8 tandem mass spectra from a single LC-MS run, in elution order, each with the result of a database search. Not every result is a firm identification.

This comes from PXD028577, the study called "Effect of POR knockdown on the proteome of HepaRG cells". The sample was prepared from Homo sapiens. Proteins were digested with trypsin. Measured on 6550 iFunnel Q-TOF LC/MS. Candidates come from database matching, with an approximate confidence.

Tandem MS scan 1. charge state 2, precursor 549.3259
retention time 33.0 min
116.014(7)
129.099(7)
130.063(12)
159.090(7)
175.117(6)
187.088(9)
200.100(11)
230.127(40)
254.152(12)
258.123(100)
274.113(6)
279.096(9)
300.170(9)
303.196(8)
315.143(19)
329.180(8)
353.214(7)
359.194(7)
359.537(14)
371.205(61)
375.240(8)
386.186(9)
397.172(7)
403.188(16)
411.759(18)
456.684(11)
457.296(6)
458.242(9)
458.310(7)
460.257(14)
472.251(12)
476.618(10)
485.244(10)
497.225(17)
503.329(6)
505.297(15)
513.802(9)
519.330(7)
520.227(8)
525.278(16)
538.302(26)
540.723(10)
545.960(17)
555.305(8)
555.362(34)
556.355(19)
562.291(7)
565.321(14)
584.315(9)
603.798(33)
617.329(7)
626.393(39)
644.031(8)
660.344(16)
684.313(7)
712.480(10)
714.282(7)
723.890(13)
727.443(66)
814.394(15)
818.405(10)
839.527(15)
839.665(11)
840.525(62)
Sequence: AWITAPVALR
Conf.: 99%
Other candidates: none in contention
Mods: none
Precursor mass error: -1.9 ppm
Protein match: Desmoglein-2 (DSG2, Q14126)
Taxon: Homo sapiens
Order not fixed by the main ion series: V7-L9
Marked peaks:
116.014(7) none
129.099(7) none
130.063(12) none
159.090(7) Imm-W
175.117(6) y1
187.088(9) none
200.100(11) none
230.127(40) a2
254.152(12) none
258.123(100) b2
274.113(6) none
279.096(9) none
300.170(9) int(WI)
303.196(8) none
315.143(19) none
329.180(8) none
353.214(7) none
359.194(7) none
359.537(14) none
371.205(61) b3
375.240(8) none
386.186(9) none
397.172(7) none
403.188(16) none
411.759(18) y8-H2O 2+
456.684(11) none
457.296(6) none
458.242(9) none
458.310(7) y4
460.257(14) none
472.251(12) b4
476.618(10) none
485.244(10) none
497.225(17) none
503.329(6) none
505.297(15) y9-NH3 2+
513.802(9) y9 2+
519.330(7) none
520.227(8) none
525.278(16) b5-H2O
538.302(26) none
540.723(10) none
545.960(17) none
555.305(8) none
555.362(34) y5
556.355(19) none
562.291(7) none
565.321(14) none
584.315(9) none
603.798(33) none
617.329(7) none
626.393(39) y6
644.031(8) none
660.344(16) none
684.313(7) none
712.480(10) none
714.282(7) none
723.890(13) none
727.443(66) y7
814.394(15) none
818.405(10) none
839.527(15) none
839.665(11) none
840.525(62) y8

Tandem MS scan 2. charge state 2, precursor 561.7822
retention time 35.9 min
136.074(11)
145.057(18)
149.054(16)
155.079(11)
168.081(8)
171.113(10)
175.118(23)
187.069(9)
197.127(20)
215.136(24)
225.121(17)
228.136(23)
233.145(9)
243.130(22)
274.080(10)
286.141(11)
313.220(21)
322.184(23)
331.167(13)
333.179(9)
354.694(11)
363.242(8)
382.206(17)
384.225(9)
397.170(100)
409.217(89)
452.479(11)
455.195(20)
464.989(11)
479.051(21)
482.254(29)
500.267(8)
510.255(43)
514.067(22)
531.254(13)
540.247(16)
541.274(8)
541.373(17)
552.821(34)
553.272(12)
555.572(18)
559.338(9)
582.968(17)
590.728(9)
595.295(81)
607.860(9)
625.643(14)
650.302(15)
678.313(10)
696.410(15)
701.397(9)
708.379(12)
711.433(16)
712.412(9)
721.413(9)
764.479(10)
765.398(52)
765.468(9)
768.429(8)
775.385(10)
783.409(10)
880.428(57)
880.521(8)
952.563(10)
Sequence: ELDGLWSFR
Conf.: 99%
Other candidates: none in contention
Mods: none
Precursor mass error: -0.6 ppm
Protein match: Beta-glucuronidase (GUSB, P08236)
Taxon: Homo sapiens
Order not fixed by the main ion series: E1-L2
Marked peaks:
136.074(11) none
145.057(18) none
149.054(16) none
155.079(11) none
168.081(8) none
171.113(10) int(GL)
175.118(23) y1
187.069(9) none
197.127(20) none
215.136(24) a2
225.121(17) b2-H2O
228.136(23) none
233.145(9) none
243.130(22) b2
274.080(10) none
286.141(11) none
313.220(21) none
322.184(23) y2
331.167(13) none
333.179(9) none
354.694(11) y5 2+
363.242(8) none
382.206(17) none
384.225(9) none
397.170(100) b4-H2O
409.217(89) y3
452.479(11) none
455.195(20) none
464.989(11) none
479.051(21) none
482.254(29) none
500.267(8) none
510.255(43) b5-H2O
514.067(22) none
531.254(13) none
540.247(16) none
541.274(8) none
541.373(17) none
552.821(34) none
553.272(12) p-NH3 2+
555.572(18) none
559.338(9) none
582.968(17) none
590.728(9) none
595.295(81) y4
607.860(9) none
625.643(14) none
650.302(15) none
678.313(10) none
696.410(15) none
701.397(9) none
708.379(12) y5
711.433(16) none
712.412(9) none
721.413(9) none
764.479(10) none
765.398(52) y6
765.468(9) none
768.429(8) none
775.385(10) none
783.409(10) none
880.428(57) y7
880.521(8) none
952.563(10) none

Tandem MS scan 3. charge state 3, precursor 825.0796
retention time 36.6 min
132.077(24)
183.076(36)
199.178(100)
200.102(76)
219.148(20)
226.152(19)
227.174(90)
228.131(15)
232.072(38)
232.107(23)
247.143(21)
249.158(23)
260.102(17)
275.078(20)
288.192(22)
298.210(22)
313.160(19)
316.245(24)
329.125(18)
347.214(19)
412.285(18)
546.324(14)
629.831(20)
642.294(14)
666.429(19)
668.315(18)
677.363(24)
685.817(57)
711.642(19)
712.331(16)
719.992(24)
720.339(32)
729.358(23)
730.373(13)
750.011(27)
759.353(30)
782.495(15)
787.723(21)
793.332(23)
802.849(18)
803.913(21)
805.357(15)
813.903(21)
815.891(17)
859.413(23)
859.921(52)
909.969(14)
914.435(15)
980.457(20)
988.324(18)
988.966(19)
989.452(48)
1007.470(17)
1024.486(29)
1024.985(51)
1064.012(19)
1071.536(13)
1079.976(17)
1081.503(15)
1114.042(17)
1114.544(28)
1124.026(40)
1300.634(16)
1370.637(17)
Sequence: LIAQAC(+57.02)VSIFPDSGHFNVDNIR
Conf.: 90%
Other candidates: none in contention
Mods: carbamidomethylation on C6
Precursor mass error: -2.0 ppm
Protein match: T-complex protein 1 subunit theta (CCT8, P50990)
Taxon: Homo sapiens
Order not fixed by the main ion series: C6-V7, P11-S13, G14-F16, N17-R22
Marked peaks:
132.077(24) none
183.076(36) none
199.178(100) a2
200.102(76) none
219.148(20) none
226.152(19) none
227.174(90) b2
228.131(15) none
232.072(38) none
232.107(23) none
247.143(21) none
249.158(23) none
260.102(17) none
275.078(20) none
288.192(22) none
298.210(22) b3
313.160(19) none
316.245(24) none
329.125(18) none
347.214(19) none
412.285(18) none
546.324(14) none
629.831(20) none
642.294(14) none
666.429(19) none
668.315(18) none
677.363(24) none
685.817(57) y12 2+
711.642(19) none
712.331(16) none
719.992(24) none
720.339(32) none
729.358(23) none
730.373(13) y6
750.011(27) none
759.353(30) y13 2+
782.495(15) none
787.723(21) none
793.332(23) none
802.849(18) none
803.913(21) none
805.357(15) none
813.903(21) none
815.891(17) y14 2+
859.413(23) y15 2+
859.921(52) none
909.969(14) none
914.435(15) none
980.457(20) y17-NH3 2+
988.324(18) none
988.966(19) y17 2+
989.452(48) none
1007.470(17) none
1024.486(29) y18 2+
1024.985(51) y18 2+ isotope
1064.012(19) none
1071.536(13) y9
1079.976(17) y19-NH3 2+
1081.503(15) none
1114.042(17) none
1114.544(28) none
1124.026(40) y20 2+
1300.634(16) none
1370.637(17) y12

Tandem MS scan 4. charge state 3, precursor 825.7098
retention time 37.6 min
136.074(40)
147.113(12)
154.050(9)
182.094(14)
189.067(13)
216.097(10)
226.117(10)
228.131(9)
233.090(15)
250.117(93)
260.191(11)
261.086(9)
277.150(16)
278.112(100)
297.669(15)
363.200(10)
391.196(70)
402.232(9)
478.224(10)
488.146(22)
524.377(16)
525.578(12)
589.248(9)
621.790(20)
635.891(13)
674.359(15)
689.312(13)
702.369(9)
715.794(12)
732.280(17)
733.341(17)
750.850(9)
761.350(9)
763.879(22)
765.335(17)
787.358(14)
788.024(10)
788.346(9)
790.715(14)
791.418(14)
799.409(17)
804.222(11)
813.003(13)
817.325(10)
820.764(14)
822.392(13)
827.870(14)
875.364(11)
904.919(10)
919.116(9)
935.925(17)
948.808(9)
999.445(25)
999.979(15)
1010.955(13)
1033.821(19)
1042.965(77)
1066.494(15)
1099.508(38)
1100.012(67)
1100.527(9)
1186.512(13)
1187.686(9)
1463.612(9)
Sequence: NYISQYSEIAIQM(+15.99)MMHM(+15.99)QPK
Conf.: 35%
Other candidates: NYISQYSEIAIQMM(+15.99)MHM(+15.99)QPK (25%); NYISQYSEIAIQM(+15.99)MM(+15.99)HMQPK (15%); NYISQYSEIAIQMM(+15.99)M(+15.99)HMQPK (10%)
Protein match: Prosaposin (PSAP, P07602)
Taxon: Homo sapiens
Marked peaks (first sequence):
136.074(40) Imm-Y
147.113(12) y1
154.050(9) none
182.094(14) none
189.067(13) none
216.097(10) int(SQ)
226.117(10) int(QP)
228.131(9) none
233.090(15) none
250.117(93) a2
260.191(11) none
261.086(9) b2-NH3
277.150(16) none
278.112(100) b2
297.669(15) none
363.200(10) a3
391.196(70) b3
402.232(9) none
478.224(10) b4
488.146(22) none
524.377(16) none
525.578(12) none
589.248(9) none
621.790(20) none
635.891(13) none
674.359(15) none
689.312(13) y11 2+
702.369(9) none
715.794(12) none
732.280(17) none
733.341(17) y18 3+
750.850(9) none
761.350(9) none
763.879(22) none
765.335(17) none
787.358(14) y6
788.024(10) none
788.346(9) none
790.715(14) none
791.418(14) none
799.409(17) none
804.222(11) none
813.003(13) none
817.325(10) none
820.764(14) none
822.392(13) none
827.870(14) none
875.364(11) none
904.919(10) none
919.116(9) none
935.925(17) none
948.808(9) none
999.445(25) y16 2+
999.979(15) none
1010.955(13) none
1033.821(19) none
1042.965(77) y17 2+
1066.494(15) none
1099.508(38) y18 2+
1100.012(67) y18 2+ isotope
1100.527(9) none
1186.512(13) none
1187.686(9) none
1463.612(9) none

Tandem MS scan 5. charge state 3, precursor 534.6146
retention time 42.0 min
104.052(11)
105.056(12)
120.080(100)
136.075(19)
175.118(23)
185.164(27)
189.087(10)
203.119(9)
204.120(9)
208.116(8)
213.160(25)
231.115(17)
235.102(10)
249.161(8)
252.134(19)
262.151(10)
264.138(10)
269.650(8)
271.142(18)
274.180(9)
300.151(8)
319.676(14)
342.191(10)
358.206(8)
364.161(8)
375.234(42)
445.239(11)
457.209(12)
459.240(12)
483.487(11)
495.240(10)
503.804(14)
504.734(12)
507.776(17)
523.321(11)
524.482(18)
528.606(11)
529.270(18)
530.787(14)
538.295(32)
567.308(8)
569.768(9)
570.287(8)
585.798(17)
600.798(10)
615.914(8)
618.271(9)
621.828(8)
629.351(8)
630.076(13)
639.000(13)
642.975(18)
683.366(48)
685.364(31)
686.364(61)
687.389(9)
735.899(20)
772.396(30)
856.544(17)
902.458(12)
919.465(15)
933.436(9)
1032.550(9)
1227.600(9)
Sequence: LVDQNIFSFYLSR
Conf.: 99%
Other candidates: none in contention
Mods: none
Precursor mass error: -1.9 ppm
Protein match: Cathepsin D (CTSD, P07339)
Taxon: Homo sapiens
Order not fixed by the main ion series: L1-V2, D3-N5
Marked peaks:
104.052(11) none
105.056(12) none
120.080(100) Imm-F
136.075(19) Imm-Y
175.118(23) y1
185.164(27) a2
189.087(10) none
203.119(9) none
204.120(9) none
208.116(8) none
213.160(25) b2
231.115(17) none
235.102(10) none
249.161(8) none
252.134(19) none
262.151(10) y2
264.138(10) none
269.650(8) y4 2+
271.142(18) none
274.180(9) none
300.151(8) none
319.676(14) none
342.191(10) none
358.206(8) y3-NH3
364.161(8) none
375.234(42) y3
445.239(11) none
457.209(12) none
459.240(12) none
483.487(11) none
495.240(10) none
503.804(14) none
504.734(12) none
507.776(17) y8-H2O 2+
523.321(11) none
524.482(18) none
528.606(11) p-H2O 3+
529.270(18) none
530.787(14) none
538.295(32) y4
567.308(8) none
569.768(9) none
570.287(8) b5
585.798(17) none
600.798(10) none
615.914(8) none
618.271(9) none
621.828(8) none
629.351(8) none
630.076(13) none
639.000(13) none
642.975(18) none
683.366(48) b6
685.364(31) y5
686.364(61) none
687.389(9) none
735.899(20) none
772.396(30) y6
856.544(17) none
902.458(12) none
919.465(15) y7
933.436(9) none
1032.550(9) y8
1227.600(9) b10

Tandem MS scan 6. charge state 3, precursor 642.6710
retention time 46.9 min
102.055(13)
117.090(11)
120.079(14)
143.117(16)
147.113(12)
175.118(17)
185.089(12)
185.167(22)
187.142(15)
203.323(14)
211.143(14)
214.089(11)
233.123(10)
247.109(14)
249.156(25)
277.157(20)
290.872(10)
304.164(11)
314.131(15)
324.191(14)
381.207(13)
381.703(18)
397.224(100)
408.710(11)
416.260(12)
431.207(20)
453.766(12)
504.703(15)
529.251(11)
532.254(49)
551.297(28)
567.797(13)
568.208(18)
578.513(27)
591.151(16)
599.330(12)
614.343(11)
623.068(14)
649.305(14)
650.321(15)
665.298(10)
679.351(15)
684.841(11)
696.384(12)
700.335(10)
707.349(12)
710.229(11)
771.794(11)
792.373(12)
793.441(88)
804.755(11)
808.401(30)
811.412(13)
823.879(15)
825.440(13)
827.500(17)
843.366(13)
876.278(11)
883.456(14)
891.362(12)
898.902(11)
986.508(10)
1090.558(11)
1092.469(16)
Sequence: IYPFWTPDIPLSSYVK
Conf.: 90%
Other candidates: none in contention
Mods: none
Precursor mass error: -3.3 ppm
Protein match: Tetratricopeptide repeat protein 38 (TTC38, Q5R3I4)
Taxon: Homo sapiens
Order not fixed by the main ion series: I1-Y2, P3-W5, P7-D8, L11-V15
Marked peaks:
102.055(13) none
117.090(11) none
120.079(14) Imm-F
143.117(16) none
147.113(12) y1
175.118(17) none
185.089(12) none
185.167(22) none
187.142(15) none
203.323(14) none
211.143(14) none
214.089(11) none
233.123(10) none
247.109(14) none
249.156(25) a2
277.157(20) b2
290.872(10) none
304.164(11) none
314.131(15) int(TPD)
324.191(14) none
381.207(13) none
381.703(18) none
397.224(100) y7 2+
408.710(11) none
416.260(12) none
431.207(20) int(PFW)
453.766(12) y8 2+
504.703(15) none
529.251(11) none
532.254(49) int(PFWT)
551.297(28) y10-NH3 2+
567.797(13) none
568.208(18) none
578.513(27) none
591.151(16) none
599.330(12) none
614.343(11) none
623.068(14) none
649.305(14) none
650.321(15) none
665.298(10) none
679.351(15) none
684.841(11) none
696.384(12) y6
700.335(10) none
707.349(12) b5
710.229(11) none
771.794(11) none
792.373(12) none
793.441(88) y7
804.755(11) none
808.401(30) b6
811.412(13) none
823.879(15) none
825.440(13) y14 2+
827.500(17) none
843.366(13) none
876.278(11) none
883.456(14) none
891.362(12) none
898.902(11) none
986.508(10) none
1090.558(11) none
1092.469(16) none

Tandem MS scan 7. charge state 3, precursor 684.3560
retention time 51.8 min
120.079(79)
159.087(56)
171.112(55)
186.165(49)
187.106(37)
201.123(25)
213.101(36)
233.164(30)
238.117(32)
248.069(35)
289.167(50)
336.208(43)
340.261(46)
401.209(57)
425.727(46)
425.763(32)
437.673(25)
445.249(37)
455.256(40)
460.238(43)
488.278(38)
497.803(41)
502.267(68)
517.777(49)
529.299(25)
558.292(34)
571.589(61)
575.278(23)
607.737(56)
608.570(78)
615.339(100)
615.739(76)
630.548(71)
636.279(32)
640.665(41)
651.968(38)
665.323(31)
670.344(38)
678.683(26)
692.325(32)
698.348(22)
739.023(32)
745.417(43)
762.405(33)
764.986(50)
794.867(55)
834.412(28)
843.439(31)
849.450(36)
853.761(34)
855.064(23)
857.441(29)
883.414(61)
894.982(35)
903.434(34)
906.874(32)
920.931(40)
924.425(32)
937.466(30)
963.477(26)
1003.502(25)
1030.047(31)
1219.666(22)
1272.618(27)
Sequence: LFGASC(+57.02)PVAVLSSFLTPER
Conf.: 90%
Other candidates: none in contention
Mods: carbamidomethylation on C6
Precursor mass error: -4.7 ppm
Protein match: Alpha-mannosidase 2C1 (MAN2C1, Q9NTJ4)
Taxon: Homo sapiens
Order not fixed by the main ion series: L1-C6, P7-V8, V10-S12, P17-R19
Marked peaks:
120.079(79) Imm-F
159.087(56) none
171.112(55) none
186.165(49) none
187.106(37) none
201.123(25) none
213.101(36) none
233.164(30) a2
238.117(32) none
248.069(35) none
289.167(50) none
336.208(43) none
340.261(46) none
401.209(57) y3
425.727(46) none
425.763(32) none
437.673(25) none
445.249(37) none
455.256(40) none
460.238(43) y8-NH3 2+
488.278(38) none
497.803(41) none
502.267(68) y4
517.777(49) none
529.299(25) none
558.292(34) none
571.589(61) none
575.278(23) none
607.737(56) none
608.570(78) none
615.339(100) y5
615.739(76) none
630.548(71) none
636.279(32) b6
640.665(41) none
651.968(38) none
665.323(31) none
670.344(38) none
678.683(26) p-NH3 3+
692.325(32) none
698.348(22) none
739.023(32) none
745.417(43) none
762.405(33) y6
764.986(50) none
794.867(55) none
834.412(28) none
843.439(31) none
849.450(36) y7
853.761(34) none
855.064(23) none
857.441(29) none
883.414(61) none
894.982(35) none
903.434(34) b9
906.874(32) none
920.931(40) none
924.425(32) none
937.466(30) none
963.477(26) none
1003.502(25) none
1030.047(31) none
1219.666(22) y11
1272.618(27) none

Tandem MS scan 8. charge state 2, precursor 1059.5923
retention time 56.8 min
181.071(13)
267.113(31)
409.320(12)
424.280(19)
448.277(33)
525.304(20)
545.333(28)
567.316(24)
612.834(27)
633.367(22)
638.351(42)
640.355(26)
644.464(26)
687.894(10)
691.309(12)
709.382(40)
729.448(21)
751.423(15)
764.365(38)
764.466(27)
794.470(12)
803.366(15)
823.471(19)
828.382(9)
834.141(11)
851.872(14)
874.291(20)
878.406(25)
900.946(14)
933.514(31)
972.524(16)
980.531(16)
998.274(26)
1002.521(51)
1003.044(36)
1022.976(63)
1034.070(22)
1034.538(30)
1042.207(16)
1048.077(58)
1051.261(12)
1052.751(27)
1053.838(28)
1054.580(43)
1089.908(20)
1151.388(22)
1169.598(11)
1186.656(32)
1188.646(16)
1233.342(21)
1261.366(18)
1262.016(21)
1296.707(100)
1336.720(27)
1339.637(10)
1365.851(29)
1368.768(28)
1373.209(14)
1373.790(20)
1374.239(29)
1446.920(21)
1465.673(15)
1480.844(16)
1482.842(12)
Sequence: NPEILAIAPVLLDALTDPSR
Conf.: 45%
Other candidates: none in contention
Marked peaks:
181.071(13) none
267.113(31) none
409.320(12) none
424.280(19) none
448.277(33) none
525.304(20) none
545.333(28) none
567.316(24) b5
612.834(27) none
633.367(22) none
638.351(42) b6
640.355(26) y12-NH3 2+
644.464(26) none
687.894(10) none
691.309(12) none
709.382(40) none
729.448(21) none
751.423(15) b7
764.365(38) none
764.466(27) none
794.470(12) none
803.366(15) none
823.471(19) none
828.382(9) none
834.141(11) none
851.872(14) none
874.291(20) none
878.406(25) none
900.946(14) none
933.514(31) none
972.524(16) none
980.531(16) none
998.274(26) none
1002.521(51) none
1003.044(36) none
1022.976(63) none
1034.070(22) none
1034.538(30) none
1042.207(16) none
1048.077(58) none
1051.261(12) none
1052.751(27) none
1053.838(28) none
1054.580(43) none
1089.908(20) none
1151.388(22) none
1169.598(11) none
1186.656(32) none
1188.646(16) none
1233.342(21) none
1261.366(18) none
1262.016(21) none
1296.707(100) y12
1336.720(27) none
1339.637(10) none
1365.851(29) none
1368.768(28) none
1373.209(14) none
1373.790(20) none
1374.239(29) none
1446.920(21) none
1465.673(15) none
1480.844(16) y14
1482.842(12) none